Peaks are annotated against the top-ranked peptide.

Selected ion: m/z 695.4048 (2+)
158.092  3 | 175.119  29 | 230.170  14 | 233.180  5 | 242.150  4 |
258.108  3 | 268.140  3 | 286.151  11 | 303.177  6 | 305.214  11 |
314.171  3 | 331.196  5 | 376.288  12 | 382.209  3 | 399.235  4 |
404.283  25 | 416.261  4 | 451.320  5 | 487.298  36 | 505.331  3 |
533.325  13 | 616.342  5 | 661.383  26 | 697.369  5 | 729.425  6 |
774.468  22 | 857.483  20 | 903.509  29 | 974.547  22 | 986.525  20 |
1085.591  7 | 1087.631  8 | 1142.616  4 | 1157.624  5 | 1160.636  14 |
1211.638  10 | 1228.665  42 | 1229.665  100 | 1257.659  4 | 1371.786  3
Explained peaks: {"y1 +R": 175.119, "y2 +Q": 303.177, "y3 +L": 416.261, "y4 +A": 487.298, "y5 +E": 616.342, "y6 +L": 729.425, "y7 +Q": 857.483, "y8 +E": 986.525, "b1 +(tmtpro)-V": 404.283, "b2 +E": 533.325, "b3 +Q": 661.383, "b4 +L": 774.468, "b5 +E": 903.509, "b6 +A": 974.547, "b7 +L": 1087.631, "y1-NH3": 158.092, "y2-NH3": 286.151, "y3-NH3": 399.235, "a1": 376.288, "a2": 505.331, "internal QL": 242.150, "internal EQ": 258.108, "internal LEA": 314.171, "whole tag": 305.214}
Leading candidate: (tmtpro)-VEQLEALQR
Confidence: 0.99
Chemical formula: C54[13C]7H105N15[15N]2O19
Monoisotopic mass: 1388.7948 Da
Precursor neutral mass: 1388.795 Da
Residues the ladder does not order: none

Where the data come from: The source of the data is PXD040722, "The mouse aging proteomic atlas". The sample under study is from Mus musculus. Enzymatic digestion was performed using trypsin. The mass spectrometer was Orbitrap Fusion Lumos.